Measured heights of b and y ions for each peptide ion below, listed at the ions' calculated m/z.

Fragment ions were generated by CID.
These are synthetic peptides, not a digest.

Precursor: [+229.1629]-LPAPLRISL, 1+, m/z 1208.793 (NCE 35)
343.25 10 b1
440.31 10 b2
488.32 6 y4
511.34 65 b3
601.40 2 y5
608.40 3 b4
698.46 36 y6
721.48 28 b5
769.49 3 y7
866.55 100 y8
877.58 88 b6
990.67 28 b7
1077.70 61 b8

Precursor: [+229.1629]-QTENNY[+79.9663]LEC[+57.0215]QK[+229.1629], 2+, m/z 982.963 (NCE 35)
358.23 38 b1
376.28 57 y1
453.75 2 y5++
459.28 29 b2
504.33 18 y2
575.26 3 y6++
588.32 67 b3
632.29 3 y7++
664.36 100 y3
702.36 59 b4
793.41 56 y4
804.35 8 y10++
816.40 49 b5
906.49 66 y5
1059.43 30 b6
1149.52 33 y6
1172.52 30 b7
1263.56 45 y7
1301.56 68 b8
1377.61 82 y8
1461.59 13 b9
1506.65 7 y9
1589.65 35 b10
1607.70 62 y10

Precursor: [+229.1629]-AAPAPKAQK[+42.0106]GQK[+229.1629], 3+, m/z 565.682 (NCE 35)
188.64 5 y1++
301.21 6 b1
366.23 23 y4++
372.24 23 b2
376.28 92 y1
383.24 33 b6++
418.76 10 b7++
430.26 8 y5++
465.78 37 y6++
469.30 9 b3
482.79 22 b8++
504.33 42 y2
529.83 25 y7++
540.33 93 b4
561.36 100 y3
578.36 35 y8++
596.36 37 b10++
613.87 6 y9++
637.39 2 b5
660.39 35 b11++
662.40 28 y10++
697.92 16 y11++
731.46 41 y4
765.48 26 b6
836.52 31 b7
859.52 16 y5
930.56 20 y6
964.58 25 b8
1155.70 1 y8

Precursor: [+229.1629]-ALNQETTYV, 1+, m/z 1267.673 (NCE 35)
414.29 16 b2
528.33 26 b3
656.39 42 b4
785.44 100 b5
854.39 2 y7
886.48 53 b6
987.53 86 b7
1150.59 30 b8

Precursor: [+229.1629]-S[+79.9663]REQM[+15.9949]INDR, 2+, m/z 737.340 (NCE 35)
290.15 3 y2
397.17 4 b1
404.19 5 y3
461.21 3 y7++
479.21 4 b5++
517.27 8 y4
539.26 15 y8++
553.27 6 b2
592.77 9 b7++
650.28 15 b8++
664.31 19 y5
682.31 31 b3
792.37 21 y6
810.37 3 b4
921.41 15 y7
957.41 5 b5
1070.49 6 b6
1077.51 8 y8
1184.53 18 b7
1299.56 100 b8

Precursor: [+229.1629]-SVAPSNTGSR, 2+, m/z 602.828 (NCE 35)
175.12 6 y1
262.15 1 y2
311.15 1 y6++
317.20 30 b1
319.17 4 y3
359.68 5 y7++
395.20 4 y8++
416.27 49 b2
420.22 6 y4
444.73 5 y9++
487.31 100 b3
534.26 12 y5
584.36 96 b4
621.30 11 y6
671.39 21 b5
718.35 83 y7
785.44 27 b6
789.38 60 y8
886.48 12 b7
888.45 35 y9
943.50 12 b8
1030.54 22 b9

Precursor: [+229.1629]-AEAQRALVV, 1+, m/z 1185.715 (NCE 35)
430.25 8 b2
501.29 11 b3
557.38 7 y5
629.35 15 b4
685.44 2 y6
756.47 90 y7
785.45 33 b5
856.48 10 b6
885.52 5 y8
969.57 29 b7
1068.64 100 b8

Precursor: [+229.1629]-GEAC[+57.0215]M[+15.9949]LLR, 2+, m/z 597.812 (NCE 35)
175.12 32 y1
287.19 14 b1
288.20 9 y2
390.20 9 y6++
401.29 9 y3
416.23 100 b2
454.72 14 y7++
487.27 18 b3
548.32 14 y4
647.30 41 b4
708.35 14 y5
779.39 77 y6
794.34 55 b5
907.42 73 b6
908.43 32 y7
1020.51 95 b7

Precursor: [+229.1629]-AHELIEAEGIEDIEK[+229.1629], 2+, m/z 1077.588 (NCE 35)
301.21 2 b1
376.28 29 y1
438.27 25 b2
505.32 20 y2
567.31 59 b3
581.31 1 y8++
590.31 2 b9++
618.40 84 y3
680.39 78 b4
681.35 18 y10++
711.38 1 b11++
733.43 33 y4
768.89 3 b12++
793.48 68 b5
794.44 18 y12++
858.96 1 y13++
862.47 39 y5
922.52 88 b6
927.49 19 y14++
975.56 17 y6
993.56 50 b7
1032.58 100 y7
1122.60 70 b8
1161.62 40 y8
1179.62 23 b9
1232.66 77 y9
1292.70 26 b10
1361.70 69 y10
1421.75 22 b11
1474.78 44 y11
1536.77 54 b12
1587.87 37 y12
1649.86 11 b13
1716.91 15 y13
1778.90 19 b14
1853.97 10 y14

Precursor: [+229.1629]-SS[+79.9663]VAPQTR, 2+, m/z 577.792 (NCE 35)
175.12 5 y1
276.17 3 y2
317.20 7 b1
404.23 2 y3
419.69 3 y7++
484.20 26 b2
501.28 100 y4
572.32 10 y5
583.27 3 b3
654.31 74 b4
671.38 55 y6
751.36 1 b5
838.38 3 y7
879.42 5 b6
980.47 3 b7